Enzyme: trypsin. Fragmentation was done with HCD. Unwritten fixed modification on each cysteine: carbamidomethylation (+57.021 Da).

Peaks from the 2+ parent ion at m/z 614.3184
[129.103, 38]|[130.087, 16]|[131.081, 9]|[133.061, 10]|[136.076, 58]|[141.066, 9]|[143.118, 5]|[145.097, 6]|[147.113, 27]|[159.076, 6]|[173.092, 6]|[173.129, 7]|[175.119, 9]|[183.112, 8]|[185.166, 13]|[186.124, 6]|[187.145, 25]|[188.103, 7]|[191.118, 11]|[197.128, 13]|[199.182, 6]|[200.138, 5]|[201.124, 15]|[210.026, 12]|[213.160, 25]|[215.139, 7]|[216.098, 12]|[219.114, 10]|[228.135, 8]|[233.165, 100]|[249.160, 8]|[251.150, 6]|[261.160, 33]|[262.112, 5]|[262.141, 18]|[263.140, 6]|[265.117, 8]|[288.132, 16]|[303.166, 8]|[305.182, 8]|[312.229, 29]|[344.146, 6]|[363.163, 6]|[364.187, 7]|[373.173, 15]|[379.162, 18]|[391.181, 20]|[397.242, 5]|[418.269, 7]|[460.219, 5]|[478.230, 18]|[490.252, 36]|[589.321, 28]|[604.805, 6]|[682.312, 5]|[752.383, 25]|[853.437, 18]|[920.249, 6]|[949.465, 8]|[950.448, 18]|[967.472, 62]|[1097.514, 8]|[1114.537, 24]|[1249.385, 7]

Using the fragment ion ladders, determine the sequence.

The neutral mass is 1226.622 Da for the 2+ precursor at m/z 614.3184.

Stepping through the y ions from the C-terminus, beginning from water plus a proton (19.018):
y1 147.113: +128.095 = K
y2 262.141: +115.028 = D
y3 391.181: +129.040 = E
y4 490.252: +99.071 = V
y5 589.321: +99.069 = V
y6 752.383: +163.062 = Y
y7 853.437: +101.054 = T
y8 967.472: +114.035 = N
y9 1114.537: +147.065 = F
MH+ - last y ion: 113.09 = L/I

We match the spectrum to IFNTYVVEDK, calculated mass 1226.618 Da. The ladders do not distinguish L from I.

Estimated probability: 0.99
Peak labels: 147.113 y1, 262.141 y2, 391.181 y3, 490.252 y4, 589.321 y5, 752.383 y6, 853.437 y7, 967.472 y8, 1114.537 y9, 261.160 b2, 129.103 y1-H2O, 130.087 y1-NH3, 373.173 y3-H2O, 950.448 y8-NH3, 1097.514 y9-NH3, 949.465 b8-NH3, 233.165 a2, 188.103 internal NT-CO, 216.098 internal NT, 263.140 internal YV, 265.117 internal TY, 344.146 internal VED, 364.187 internal TYV, 379.162 internal NTY, 478.230 internal NTYV, 136.076 immonium Y